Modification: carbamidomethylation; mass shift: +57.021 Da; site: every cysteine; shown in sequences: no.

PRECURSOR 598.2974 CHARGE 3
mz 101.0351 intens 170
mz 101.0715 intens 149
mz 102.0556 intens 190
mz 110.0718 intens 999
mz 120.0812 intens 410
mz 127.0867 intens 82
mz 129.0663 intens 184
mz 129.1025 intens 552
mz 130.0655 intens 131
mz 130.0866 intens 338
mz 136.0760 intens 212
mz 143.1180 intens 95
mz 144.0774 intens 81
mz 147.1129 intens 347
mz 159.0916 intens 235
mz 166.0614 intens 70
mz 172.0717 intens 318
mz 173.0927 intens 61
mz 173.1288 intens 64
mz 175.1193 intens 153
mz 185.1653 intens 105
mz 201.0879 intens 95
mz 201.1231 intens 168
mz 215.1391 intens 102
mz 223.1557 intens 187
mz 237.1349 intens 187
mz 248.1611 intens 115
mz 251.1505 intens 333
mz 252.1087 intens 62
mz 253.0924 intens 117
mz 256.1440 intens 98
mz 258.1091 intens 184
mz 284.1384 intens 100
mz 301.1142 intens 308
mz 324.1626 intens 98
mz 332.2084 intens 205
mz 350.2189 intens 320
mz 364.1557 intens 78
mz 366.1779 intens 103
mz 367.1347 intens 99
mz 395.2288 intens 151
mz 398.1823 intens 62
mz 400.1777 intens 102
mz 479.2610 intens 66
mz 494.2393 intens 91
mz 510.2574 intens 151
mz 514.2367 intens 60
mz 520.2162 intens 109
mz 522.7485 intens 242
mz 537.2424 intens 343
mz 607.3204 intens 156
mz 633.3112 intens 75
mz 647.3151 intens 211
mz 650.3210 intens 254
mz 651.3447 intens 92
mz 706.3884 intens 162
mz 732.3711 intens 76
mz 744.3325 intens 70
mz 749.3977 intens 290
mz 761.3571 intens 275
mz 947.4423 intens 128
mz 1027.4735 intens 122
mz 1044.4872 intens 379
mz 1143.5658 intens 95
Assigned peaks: 147.11 (y_1); 248.16 (y_2); 395.23 (y_3); 510.26 (y_4); 647.32 (y_5); 324.16 (y_5++); 761.36 (y_6); 947.44 (y_7); 1044.49 (y_8); 522.75 (y_8++); 1143.57 (y_9); 101.04 (b_1); 172.07 (b_2); 301.11 (b_3); 400.18 (b_4); 537.24 (b_5); 650.32 (b_6); 749.40 (b_7); 129.10 (y_1-H2O); 130.09 (y_1-NH3); 744.33 (y_6-NH3); 1027.47 (y_8-NH3); 514.24 (y_8-NH3++); 633.31 (b_11-H2O++); 144.08 (a_2); 173.09 (AE-CO internal); 201.09 (AE internal); 223.16 (HL-CO internal); 237.13 (VH internal); 251.15 (HL internal); 252.11 (NH internal); 253.09 (HD internal); 256.14 (PW-CO internal); 284.14 (PW internal); 350.22 (VHL internal); 366.18 (EVH internal); 367.13 (NHD internal); 398.18 (PWN internal); 479.26 (EVHL internal); 102.06 (immonium E); 110.07 (immonium H); 120.08 (immonium F); 159.09 (immonium W)
Putative peptide: [+43.0058]-GAEVHLVPWNHDFTK
Posterior probability: 0.99
PTMs: carbamylation on the N-terminus
Chemical formula: C82H117N23O23
Error: +0.6 ppm
Share of listed intensity explained: 77%
Protein: Carbamoyl-phosphate synthase [ammonia], mitochondrial (CPS1, P31327)
Organism: Homo sapiens
Neutral mass: 1791.870 Da
Order not shown by the fragments: none

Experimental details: Source organism: Homo sapiens. Experimental condition: material: liver tissue; method: LC-MS/MS, Q Exactive HF. The sample was digested using trypsin. Fragment ions were generated by HCD.